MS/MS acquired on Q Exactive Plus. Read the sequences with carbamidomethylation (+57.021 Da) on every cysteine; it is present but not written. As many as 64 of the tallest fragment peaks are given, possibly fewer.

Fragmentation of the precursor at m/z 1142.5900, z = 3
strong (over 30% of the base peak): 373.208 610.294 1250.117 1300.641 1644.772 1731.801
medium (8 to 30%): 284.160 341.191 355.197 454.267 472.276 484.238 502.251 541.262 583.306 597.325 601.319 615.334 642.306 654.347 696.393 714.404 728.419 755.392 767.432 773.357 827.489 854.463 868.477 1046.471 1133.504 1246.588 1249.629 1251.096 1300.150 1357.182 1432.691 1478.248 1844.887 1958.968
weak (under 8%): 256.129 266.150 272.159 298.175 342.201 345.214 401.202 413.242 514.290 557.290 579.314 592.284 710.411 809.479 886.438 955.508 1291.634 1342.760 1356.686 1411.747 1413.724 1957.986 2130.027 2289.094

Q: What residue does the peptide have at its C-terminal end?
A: That is lysine (K).

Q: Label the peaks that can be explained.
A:
610.29,y6
1644.77,y15
1731.80,y16
1300.64,y25++ M+1
373.21,b4
355.20,b4-H2O
773.36,y7
1133.50,y10
714.40,b7
284.16,b3-H2O
601.32,b6
1246.59,y11
1300.15,y25++
341.19,y3
1844.89,y17
541.26,internal PISAGD
1357.18,y26++ M+1
1432.69,y13
696.39,b7-H2O
472.28,b5
583.31,b6-H2O
1046.47,y9
1958.97,y18 M+1
827.49,b8
454.27,b5-H2O
592.28,y6-H2O
342.20,internal VEL
2130.03,y20
1957.99,y18
809.48,b8-H2O
886.44,y8
401.20,internal TAVE
1356.69,y26++
1291.63,y25-NH3++
345.21,a4
272.16,internal TAV
298.18,internal PIS
413.24,internal AVEL

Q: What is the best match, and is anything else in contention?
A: {"VTTAVELITPISAGDLLSPDSVLSCLYPGDHGK": 0.99}

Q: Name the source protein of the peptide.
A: THO complex subunit 5 homolog (Thoc5, Q8BKT7), residues 379 to 411.

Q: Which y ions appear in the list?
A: y3, y6, y7, y8, y9, y10, y11, y13, y15, y16, y17, y18, y20, y25 and y26.

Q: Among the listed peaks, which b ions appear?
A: b4, b5, b6, b7 and b8.